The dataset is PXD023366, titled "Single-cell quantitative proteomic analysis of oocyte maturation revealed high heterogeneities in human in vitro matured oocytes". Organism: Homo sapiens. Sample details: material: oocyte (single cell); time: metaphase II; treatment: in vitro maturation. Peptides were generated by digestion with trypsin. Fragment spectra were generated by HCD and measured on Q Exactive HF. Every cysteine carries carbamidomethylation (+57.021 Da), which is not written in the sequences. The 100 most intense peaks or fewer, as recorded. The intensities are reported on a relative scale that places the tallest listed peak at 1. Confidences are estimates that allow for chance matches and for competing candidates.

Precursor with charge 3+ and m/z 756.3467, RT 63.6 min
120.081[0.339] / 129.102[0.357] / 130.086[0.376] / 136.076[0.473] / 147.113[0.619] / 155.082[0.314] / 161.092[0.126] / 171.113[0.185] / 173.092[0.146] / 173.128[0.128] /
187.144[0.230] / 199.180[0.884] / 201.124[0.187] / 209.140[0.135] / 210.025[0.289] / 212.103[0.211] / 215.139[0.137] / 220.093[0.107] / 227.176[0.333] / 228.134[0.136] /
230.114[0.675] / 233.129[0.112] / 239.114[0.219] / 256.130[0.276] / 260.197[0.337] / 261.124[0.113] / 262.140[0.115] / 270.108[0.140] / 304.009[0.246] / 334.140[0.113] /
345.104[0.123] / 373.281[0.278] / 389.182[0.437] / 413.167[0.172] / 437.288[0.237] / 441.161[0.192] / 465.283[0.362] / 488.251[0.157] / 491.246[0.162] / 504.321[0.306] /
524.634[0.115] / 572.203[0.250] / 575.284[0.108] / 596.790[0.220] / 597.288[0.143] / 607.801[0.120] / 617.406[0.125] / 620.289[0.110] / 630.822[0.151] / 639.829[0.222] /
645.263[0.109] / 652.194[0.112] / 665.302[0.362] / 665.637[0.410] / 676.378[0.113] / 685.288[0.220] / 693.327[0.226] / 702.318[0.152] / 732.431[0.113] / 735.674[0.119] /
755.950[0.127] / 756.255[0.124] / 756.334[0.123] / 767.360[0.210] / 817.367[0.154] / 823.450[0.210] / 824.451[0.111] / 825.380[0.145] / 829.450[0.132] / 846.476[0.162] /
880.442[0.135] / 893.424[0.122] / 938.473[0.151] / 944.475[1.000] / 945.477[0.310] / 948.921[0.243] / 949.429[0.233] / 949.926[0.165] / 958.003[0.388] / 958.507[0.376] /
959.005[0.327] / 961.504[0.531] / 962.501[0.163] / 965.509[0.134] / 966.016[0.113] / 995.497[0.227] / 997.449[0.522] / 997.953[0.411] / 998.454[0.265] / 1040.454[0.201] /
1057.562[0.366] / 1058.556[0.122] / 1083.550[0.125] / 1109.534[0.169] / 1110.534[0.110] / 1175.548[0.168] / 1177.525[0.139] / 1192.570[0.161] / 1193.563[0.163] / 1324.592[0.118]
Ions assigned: 120.08 -> imm. F, 129.10 -> y(1)-H2O, 130.09 -> y(1)-NH3, 147.11 -> y(1), 155.08 -> b(2)-H2O, 173.09 -> b(2), 256.13 -> b(3)-H2O, 262.14 -> y(2), 270.11 -> internal PGD, 334.14 -> internal DAF, 491.25 -> y(4), 620.29 -> y(5), 665.30 -> y(17)^3+, 665.64 -> y(17)^3+ 13C, 685.29 -> b(13)-H2O^2+, 767.36 -> y(6), 880.44 -> y(7), 948.92 -> y(16)^2+, 949.43 -> y(16)^2+ 13C, 949.93 -> y(16)^2+ 13C2, 997.45 -> y(17)^2+, 997.95 -> y(17)^2+ 13C, 998.45 -> y(17)^2+ 13C2, 1040.45 -> y(8), 1177.53 -> y(9), 1324.59 -> y(10)
Proposed peptide: ATTPGDTLDAFHCLFETQDK
Match confidence: almost certain, 99%
Elemental formula: C98H147N25O35S
Monoisotopic mass: 2266.0212 Da
Share of listed intensity explained: 29%
Cleavages seen: 12 of 19
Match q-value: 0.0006
Organism: Homo sapiens
Neutral mass: 2266.018 Da
Residues the ladder does not order: A1-T2, G5-A10, T17-Q18